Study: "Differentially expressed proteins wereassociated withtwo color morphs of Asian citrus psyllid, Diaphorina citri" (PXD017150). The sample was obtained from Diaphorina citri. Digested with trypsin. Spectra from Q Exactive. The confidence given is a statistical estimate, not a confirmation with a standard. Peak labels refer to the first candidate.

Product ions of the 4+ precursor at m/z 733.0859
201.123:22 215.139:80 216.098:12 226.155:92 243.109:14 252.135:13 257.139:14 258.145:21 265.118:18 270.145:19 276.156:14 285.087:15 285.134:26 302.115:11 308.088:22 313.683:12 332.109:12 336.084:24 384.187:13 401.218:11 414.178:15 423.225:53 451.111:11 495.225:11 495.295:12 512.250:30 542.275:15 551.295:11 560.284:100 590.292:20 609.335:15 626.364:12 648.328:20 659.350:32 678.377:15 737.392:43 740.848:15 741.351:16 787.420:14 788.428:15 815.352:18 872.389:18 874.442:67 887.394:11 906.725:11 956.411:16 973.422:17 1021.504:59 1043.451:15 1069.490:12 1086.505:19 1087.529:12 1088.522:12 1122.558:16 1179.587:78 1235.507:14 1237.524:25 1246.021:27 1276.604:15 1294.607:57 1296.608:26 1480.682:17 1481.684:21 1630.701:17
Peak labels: 276.156 (y2), 423.225 (y3), 560.284 (y4), 659.350 (y5), 787.420 (y6), 874.442 (y7), 1021.504 (y8), 1122.558 (y9), 1179.587 (y10), 590.292 (y10^2), 1294.607 (y11), 1480.682 (y12), 740.848 (y12^2), 815.352 (y13^2), 215.139 (b2), 258.145 (y2-H2O), 542.275 (y4-H2O), 1276.604 (y11-H2O), 201.123 (int(SL)), 216.098 (int(TN)), 226.155 (int(PK)), 243.109 (int(NQ)), 252.135 (int(PAT-H2O)), 257.139 (int(HF-CO)), 270.145 (int(PAT)), 285.134 (int(HF)), 302.115 (int(WD)), 308.088 (int(C[+45.9877]W-CO)), 336.084 (int(C[+45.9877]W)), 384.187 (int(PATN)), 414.178 (int(HFE)), 451.111 (int(C[+45.9877]WD)), 495.295 (int(PKPAT)), 512.250 (int(PATNQ)), 609.335 (int(PKPATN)), 741.351 (y12^2 iso1), 788.428 (y6 iso1), 1481.684 (y12 iso1)
Proposed peptide: TIPKPATNQC[+45.9877]SLC[+45.9877]WDGTFSQVHFEK
Chance of being right: 99%
Lower-ranked matches: none found
Formula: C128H193N33O38S4
Mass error: +2.7 ppm
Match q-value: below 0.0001
Order not fixed by the main ion series: T1-I2, P3-L12, E24-K25